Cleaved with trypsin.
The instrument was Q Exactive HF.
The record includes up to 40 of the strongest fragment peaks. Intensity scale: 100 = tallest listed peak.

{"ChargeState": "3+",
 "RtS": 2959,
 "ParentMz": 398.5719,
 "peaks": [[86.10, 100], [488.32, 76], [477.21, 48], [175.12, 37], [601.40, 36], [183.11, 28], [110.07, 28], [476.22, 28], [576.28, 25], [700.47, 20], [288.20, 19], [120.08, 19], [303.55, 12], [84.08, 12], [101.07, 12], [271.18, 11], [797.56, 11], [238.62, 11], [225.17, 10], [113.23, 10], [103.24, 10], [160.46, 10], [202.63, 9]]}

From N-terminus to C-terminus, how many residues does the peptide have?
Its length is 10 residues.

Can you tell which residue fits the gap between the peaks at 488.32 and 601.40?
Observed 113.08, residue mass 113.08, matched to leucine or isoleucine (L/I).

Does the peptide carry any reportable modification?
None.

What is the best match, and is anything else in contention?
QVEHVLSLLR - near certain

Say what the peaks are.
imm L/I = 86.10, a1 = 101.07, imm H = 110.07, y1 = 175.12, b4-H2O 2+ = 238.62, y2-NH3 = 271.18, y2 = 288.20, b4-H2O = 476.22, b4-NH3 = 477.21, y4 = 488.32, b5-NH3 = 576.28, y5 = 601.40, y6 = 700.47